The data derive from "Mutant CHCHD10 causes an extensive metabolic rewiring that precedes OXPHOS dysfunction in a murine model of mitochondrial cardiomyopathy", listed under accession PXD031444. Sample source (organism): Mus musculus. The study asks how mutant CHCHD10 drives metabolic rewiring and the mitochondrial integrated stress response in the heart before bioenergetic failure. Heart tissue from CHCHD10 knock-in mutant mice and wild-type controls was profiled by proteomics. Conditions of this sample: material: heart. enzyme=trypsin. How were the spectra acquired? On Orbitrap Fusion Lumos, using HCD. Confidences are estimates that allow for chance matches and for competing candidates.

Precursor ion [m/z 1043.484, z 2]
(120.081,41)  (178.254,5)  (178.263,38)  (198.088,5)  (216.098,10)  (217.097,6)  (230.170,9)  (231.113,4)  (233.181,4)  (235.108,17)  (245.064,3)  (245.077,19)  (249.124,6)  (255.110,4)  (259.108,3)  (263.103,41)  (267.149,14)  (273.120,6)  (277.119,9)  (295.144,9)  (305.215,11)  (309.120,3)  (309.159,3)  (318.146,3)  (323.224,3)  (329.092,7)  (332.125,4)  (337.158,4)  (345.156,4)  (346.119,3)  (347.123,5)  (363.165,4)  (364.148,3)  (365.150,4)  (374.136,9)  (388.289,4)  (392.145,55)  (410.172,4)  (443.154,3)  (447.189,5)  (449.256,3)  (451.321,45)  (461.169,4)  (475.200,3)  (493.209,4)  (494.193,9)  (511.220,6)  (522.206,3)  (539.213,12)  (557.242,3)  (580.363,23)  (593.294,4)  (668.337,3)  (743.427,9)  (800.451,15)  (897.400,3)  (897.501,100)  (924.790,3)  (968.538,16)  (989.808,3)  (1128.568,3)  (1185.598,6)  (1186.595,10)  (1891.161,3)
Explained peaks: y1+ (451.321), y2+ (580.363), y3+ (743.427), y4+ (800.451), y5+ (897.501), y6+ (968.538), y7+ (1128.568), y8+ (1185.598), y8++ (593.294), b2+ (263.103), b3+ (392.145), b4+ (539.213), b3-H2O+ (374.136), a2+ (235.108), a3+ (364.148), a4+ (511.220), internal SQ-H2O (198.088), internal SQ (216.098), internal DE (245.077), internal EF-CO (249.124), internal SQG-H2O (255.110), internal EF-H2O (259.108), internal FF-CO (267.149), internal SQG (273.120), internal EF (277.119), internal FF (295.144), internal PGY (318.146), internal FSQ-H2O (345.156), internal QGC(cam) (346.119), internal FSQ (363.165), internal PGYE (447.189), immonium F (120.081), cleaved tag (305.215)
Sequence: FDEFFSQGC(cam)APGYEK(tmtpro) [99%]
Formula: C89[13C]7H133N19[15N]2O29S; Theoretical neutral mass: 2084.9474 Da; Bonds covered: 11 of 14; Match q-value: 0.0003; Precursor neutral mass: 2084.953 Da